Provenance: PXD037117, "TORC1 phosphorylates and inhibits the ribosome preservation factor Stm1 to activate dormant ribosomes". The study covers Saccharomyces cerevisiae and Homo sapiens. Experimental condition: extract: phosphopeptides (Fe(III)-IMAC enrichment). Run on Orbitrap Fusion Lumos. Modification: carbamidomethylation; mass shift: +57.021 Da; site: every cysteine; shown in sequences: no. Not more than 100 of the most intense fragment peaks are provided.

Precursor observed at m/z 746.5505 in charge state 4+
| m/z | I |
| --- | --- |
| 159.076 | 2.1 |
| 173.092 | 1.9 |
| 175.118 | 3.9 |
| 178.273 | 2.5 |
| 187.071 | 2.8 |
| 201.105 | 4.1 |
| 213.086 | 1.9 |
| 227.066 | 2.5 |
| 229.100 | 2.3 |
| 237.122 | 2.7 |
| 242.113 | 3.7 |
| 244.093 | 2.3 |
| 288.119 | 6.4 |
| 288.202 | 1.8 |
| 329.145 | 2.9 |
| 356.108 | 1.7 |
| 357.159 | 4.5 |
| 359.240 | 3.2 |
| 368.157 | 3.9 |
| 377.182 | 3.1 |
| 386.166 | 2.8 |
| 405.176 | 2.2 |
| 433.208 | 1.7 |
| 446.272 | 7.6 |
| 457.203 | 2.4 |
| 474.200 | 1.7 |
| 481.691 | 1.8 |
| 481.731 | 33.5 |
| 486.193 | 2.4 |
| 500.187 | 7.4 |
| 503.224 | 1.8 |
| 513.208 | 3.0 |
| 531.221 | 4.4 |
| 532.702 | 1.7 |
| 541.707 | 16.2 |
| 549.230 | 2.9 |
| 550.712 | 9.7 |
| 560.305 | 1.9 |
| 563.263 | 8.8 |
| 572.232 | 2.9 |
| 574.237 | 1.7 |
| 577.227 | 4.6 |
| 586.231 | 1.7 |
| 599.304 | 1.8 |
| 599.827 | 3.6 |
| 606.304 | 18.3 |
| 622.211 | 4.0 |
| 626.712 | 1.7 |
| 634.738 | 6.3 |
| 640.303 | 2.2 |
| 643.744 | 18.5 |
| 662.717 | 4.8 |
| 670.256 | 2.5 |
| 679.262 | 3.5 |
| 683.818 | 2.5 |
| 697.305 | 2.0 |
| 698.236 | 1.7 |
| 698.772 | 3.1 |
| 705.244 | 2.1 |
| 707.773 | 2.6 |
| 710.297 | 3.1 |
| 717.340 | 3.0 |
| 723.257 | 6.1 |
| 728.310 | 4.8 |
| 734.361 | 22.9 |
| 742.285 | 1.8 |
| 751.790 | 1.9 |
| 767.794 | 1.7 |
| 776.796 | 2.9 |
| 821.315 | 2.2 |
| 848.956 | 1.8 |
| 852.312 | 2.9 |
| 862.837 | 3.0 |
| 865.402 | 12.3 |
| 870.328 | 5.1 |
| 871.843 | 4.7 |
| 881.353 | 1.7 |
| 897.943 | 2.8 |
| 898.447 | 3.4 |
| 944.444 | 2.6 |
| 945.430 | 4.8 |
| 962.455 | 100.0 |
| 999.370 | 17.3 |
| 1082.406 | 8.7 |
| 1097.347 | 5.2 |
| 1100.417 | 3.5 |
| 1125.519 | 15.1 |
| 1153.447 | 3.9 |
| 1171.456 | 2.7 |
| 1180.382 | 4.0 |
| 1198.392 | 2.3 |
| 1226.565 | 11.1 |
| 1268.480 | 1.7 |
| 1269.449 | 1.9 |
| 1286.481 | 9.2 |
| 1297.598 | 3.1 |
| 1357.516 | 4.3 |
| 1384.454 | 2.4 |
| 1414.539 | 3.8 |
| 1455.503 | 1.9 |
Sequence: [Acetyl]-S[Phospho]DEEHTFETADAGSSATYPMQCSALR
Confidence in the match: 0.95
Other candidates: -
Elemental formula: C119H180N33O51PS2
Mass error: +1.5 ppm
Intensity explained: 73%
Backbone bonds with an ion: 15 of 25
Residues the ladder does not order: S1-E8, A10-D11, G13-S15
Explained peaks:
159.076: internal-SA
173.092: internal-TA
175.118: y1
187.071: internal-AD
201.105: internal-PM-CO
227.066: b2-H3PO4
229.100: internal-PM
244.093: internal-DAG
288.119: internal-TAD
288.202: y2
356.108: b3-H3PO4
357.159: internal-PMQ
359.240: y3
368.157: internal-EHT
433.208: y7(2+)
446.272: y4
481.731: y8(2+)
500.187: b8-H3PO4(2+)
550.712: b9-H3PO4(2+)
563.263: y9(2+)
586.231: b10-H3PO4(2+)
606.304: y5
622.211: b5-H3PO4
640.303: y11-H2O(2+)
643.744: b11-H3PO4(2+)
679.262: b12-H3PO4(2+)
683.818: y12-H2O(2+)
707.773: b13-H3PO4(2+)
717.340: y6-NH3
723.257: b6-H3PO4
734.361: y6
742.285: prec-NH3(4+)
865.402: y7
870.328: b7-H3PO4
944.444: y8-H2O
945.430: y8-NH3
962.455: y8
999.370: b8-H3PO4
1097.347: b8
1100.417: b9-H3PO4
1125.519: y9
1171.456: b10-H3PO4
1180.382: b9-H2O
1198.392: b9
1226.565: y10
1286.481: b11-H3PO4
1297.598: y11
1357.516: b12-H3PO4
1384.454: b11
1414.539: b13-H3PO4
1455.503: b12